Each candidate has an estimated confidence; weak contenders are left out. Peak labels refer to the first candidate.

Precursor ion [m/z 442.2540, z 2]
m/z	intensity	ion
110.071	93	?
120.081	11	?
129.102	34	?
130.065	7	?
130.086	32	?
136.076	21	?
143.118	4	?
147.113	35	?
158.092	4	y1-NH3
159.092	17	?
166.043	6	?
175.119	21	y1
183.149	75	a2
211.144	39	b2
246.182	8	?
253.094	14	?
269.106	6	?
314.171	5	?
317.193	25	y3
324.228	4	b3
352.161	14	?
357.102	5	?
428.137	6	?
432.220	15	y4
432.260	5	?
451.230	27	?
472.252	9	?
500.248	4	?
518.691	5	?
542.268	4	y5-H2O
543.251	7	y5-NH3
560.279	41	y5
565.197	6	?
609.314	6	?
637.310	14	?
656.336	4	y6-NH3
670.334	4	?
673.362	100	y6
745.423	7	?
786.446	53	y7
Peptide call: PLLQDAAR (99%)
Mods: none | Formula: C38H66N12O12 | Precursor error: +1.3 ppm | Cleavages seen: 6 of 7 | Residues whose order the peaks leave open: none

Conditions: Enzyme used for proteolysis: trypsin. Note that the data were acquired on Orbitrap Exploris 480 with HCD fragmentation.